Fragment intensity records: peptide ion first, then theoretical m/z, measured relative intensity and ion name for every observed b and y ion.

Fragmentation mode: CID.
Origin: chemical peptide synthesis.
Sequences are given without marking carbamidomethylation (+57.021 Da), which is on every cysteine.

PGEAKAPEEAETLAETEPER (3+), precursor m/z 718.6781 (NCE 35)
201.11 1 y3^2
242.13 1 b5^2
284.12 3 b3
304.16 1 y2
316.16 1 y5^2
326.18 1 b7^2
355.16 6 b4
390.70 1 b8^2
401.21 65 y3
416.20 1 y7^2
455.22 2 b9^2
472.74 2 y8^2
483.26 13 b5
490.74 7 b10^2
523.26 5 y9^2
530.26 62 y4
554.29 23 b6
555.26 28 b11^2
605.78 36 b12^2
623.30 1 y11^2
631.30 64 y5
651.35 1 b7
662.33 79 b13^2
687.82 3 y12^2
697.84 74 b14^2
752.34 8 y13^2
760.35 75 y6
762.36 70 b15^2
780.39 2 b8
812.89 78 b16^2
831.38 93 y7
877.41 100 b17^2
909.43 4 b9
935.96 3 y17^2
944.47 16 y8
980.47 8 b10
1000.48 1 y18^2
1028.99 2 y19^2
1045.52 10 y9
1109.51 8 b11
1174.56 2 y10
1210.56 3 b12
1245.60 2 y11
1323.64 2 b13
1394.68 1 b14

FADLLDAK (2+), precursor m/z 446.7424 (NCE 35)
147.11 1 y1
218.15 17 y2
219.11 29 b2
280.18 1 y5^2
333.18 9 y3
334.14 17 b3
337.69 1 y6^2
373.21 1 y7^2
559.34 13 y5
560.31 8 b5
674.37 100 y6
675.33 44 b6
745.41 13 y7
746.37 5 b7

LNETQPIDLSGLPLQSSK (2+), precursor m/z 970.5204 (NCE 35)
321.18 1 y3
357.18 1 b3
449.24 1 y4
458.22 1 b4
458.76 1 y9^2
515.30 2 y10^2
562.32 1 y5
572.81 1 y11^2
586.28 1 b5
629.36 1 y12^2
677.88 1 y13^2
683.34 100 b6
772.46 1 y7
792.44 1 y15^2
796.42 30 b7
829.48 1 y8
911.45 1 b8
913.98 1 y17^2
916.51 1 y9
1024.53 1 b9
1029.59 1 y10
1111.56 1 b10
1144.62 13 y11
1168.58 1 b11
1257.70 32 y12
1281.67 1 b12
1378.72 1 b13
1482.82 1 y14
1619.86 1 b15
1793.93 1 b17

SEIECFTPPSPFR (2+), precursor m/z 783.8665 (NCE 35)
322.19 1 y2
330.17 1 b3
350.69 1 y6^2
401.22 1 y7^2
419.24 9 y3
459.21 2 b4
506.27 1 y4
554.77 1 y9^2
603.32 4 y5
619.24 3 b5
619.29 3 y10^2
675.83 5 y11^2
700.38 100 y6
740.35 1 y12^2
766.31 11 b6
801.43 17 y7
867.36 41 b7
948.49 6 y8
964.41 1 b8
1061.46 1 b9
1108.52 7 y9
1148.49 9 b10
1237.57 3 y10
1245.55 1 b11
1350.65 1 y11
1392.61 2 b12